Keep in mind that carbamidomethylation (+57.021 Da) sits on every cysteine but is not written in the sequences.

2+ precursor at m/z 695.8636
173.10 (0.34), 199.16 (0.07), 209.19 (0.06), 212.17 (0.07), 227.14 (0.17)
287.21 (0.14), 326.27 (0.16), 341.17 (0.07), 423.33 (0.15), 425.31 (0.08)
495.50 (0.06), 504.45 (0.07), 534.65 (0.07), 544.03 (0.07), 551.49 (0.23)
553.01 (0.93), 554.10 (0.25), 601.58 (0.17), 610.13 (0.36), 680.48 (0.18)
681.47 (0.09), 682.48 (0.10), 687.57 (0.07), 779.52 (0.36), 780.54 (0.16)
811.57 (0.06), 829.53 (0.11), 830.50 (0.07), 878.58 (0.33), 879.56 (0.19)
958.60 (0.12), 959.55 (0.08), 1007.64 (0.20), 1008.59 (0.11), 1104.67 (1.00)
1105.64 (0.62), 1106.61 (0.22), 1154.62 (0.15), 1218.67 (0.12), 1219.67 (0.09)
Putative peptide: TANPEVVEKFEK, confident, 99%
Explained intensity: 72% | Cleavages seen: 8 of 11 | Precursor neutral mass: 1389.713 Da | Order not shown by the fragments: T1-A2, F10-K12
Peaks accounted for:
173.10	b2
287.21	b3
423.33	y3
504.45	y8²⁺
544.03	y9-H2O²⁺
551.49	y4
553.01	y9²⁺
610.13	y10²⁺
680.48	y5
681.47	y5 M+1
779.52	y6
780.54	y6 M+1
878.58	y7
879.56	y7 M+1
1007.64	y8
1008.59	y8 M+1
1104.67	y9
1105.64	y9 M+1
1218.67	y10
1219.67	y10 M+1

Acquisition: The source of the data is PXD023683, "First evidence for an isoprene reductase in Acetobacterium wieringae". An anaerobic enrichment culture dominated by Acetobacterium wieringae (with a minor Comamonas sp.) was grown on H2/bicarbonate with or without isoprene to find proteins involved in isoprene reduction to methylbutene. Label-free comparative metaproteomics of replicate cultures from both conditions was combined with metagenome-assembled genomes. The proteins underwent trypsin digestion. Fragment spectra were generated by HCD and measured on Orbitrap Fusion Lumos. Fragment tolerance: 0.5 m/z.